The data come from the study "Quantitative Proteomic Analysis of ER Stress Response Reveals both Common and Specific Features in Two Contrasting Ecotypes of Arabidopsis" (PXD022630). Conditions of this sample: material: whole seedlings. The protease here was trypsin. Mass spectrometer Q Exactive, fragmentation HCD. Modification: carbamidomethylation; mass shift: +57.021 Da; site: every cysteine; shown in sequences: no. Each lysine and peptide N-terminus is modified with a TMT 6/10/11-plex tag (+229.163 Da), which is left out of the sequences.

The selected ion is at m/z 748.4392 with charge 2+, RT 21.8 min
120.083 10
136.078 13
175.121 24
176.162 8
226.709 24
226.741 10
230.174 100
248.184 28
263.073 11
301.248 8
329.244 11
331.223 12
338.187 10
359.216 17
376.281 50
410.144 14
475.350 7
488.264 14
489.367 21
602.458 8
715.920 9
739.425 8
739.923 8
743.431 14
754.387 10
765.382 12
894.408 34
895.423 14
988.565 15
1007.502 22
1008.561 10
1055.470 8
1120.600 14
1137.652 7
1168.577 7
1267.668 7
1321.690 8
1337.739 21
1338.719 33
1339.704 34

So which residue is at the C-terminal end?
Lysine, i.e. K.

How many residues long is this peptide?
It contains 9 residues.

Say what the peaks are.
mz,ion
136.078,Imm-Y
230.174,whole tag
331.223,a1
359.216,b1
376.281,y1
488.264,b2
489.367,y2
602.458,y3
739.425,parent-H2O++
739.923,parent-NH3++
765.382,b5
894.408,b6
895.423,b6 M+1
1007.502,b7
1120.600,b8
1137.652,y8

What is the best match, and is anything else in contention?
EEGGYEIIK
Reliability: secure, 99%

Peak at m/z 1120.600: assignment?
m/z 1120.600: b8, the first 8 residues (EEGGYEII), charge 1+.